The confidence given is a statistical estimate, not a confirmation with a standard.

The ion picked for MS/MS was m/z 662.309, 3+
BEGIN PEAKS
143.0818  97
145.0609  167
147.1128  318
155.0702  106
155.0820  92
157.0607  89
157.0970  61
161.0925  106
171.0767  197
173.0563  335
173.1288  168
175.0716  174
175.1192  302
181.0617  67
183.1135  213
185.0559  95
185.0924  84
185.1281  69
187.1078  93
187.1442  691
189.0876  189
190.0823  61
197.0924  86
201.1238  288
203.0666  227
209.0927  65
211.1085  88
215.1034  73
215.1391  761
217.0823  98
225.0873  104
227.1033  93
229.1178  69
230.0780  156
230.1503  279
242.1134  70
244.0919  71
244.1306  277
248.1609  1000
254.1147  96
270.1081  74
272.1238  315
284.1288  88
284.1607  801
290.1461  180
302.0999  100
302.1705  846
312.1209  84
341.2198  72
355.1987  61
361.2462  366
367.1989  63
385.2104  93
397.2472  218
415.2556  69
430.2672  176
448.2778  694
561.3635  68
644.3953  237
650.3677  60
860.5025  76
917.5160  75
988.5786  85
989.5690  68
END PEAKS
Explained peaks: 175.1192 = y(1), 650.3677 = y(5), 860.5025 = y(7), 917.5160 = y(8), 173.0563 = b(2), 230.0780 = b(3), 145.0609 = a(2)
Best match: DGGDYWTSDAGPLEAFKR
Certainty: 0.90
Next best: none
Modified residues: none; Molecular formula: C88H125N23O30; Backbone bonds with an ion: 6 of 17

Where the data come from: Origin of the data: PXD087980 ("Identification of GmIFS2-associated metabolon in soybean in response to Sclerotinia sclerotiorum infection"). The analysed material came from Glycine max. Conditions of this sample: strain: Williams 82; material: stem; genotype: GmIFS2-YFP transgenic; treatment: Sclerotinia sclerotiorum infection; extract: anti-GFP co-immunoprecipitation. Peptides were generated by digestion with trypsin. The instrument was Q Exactive.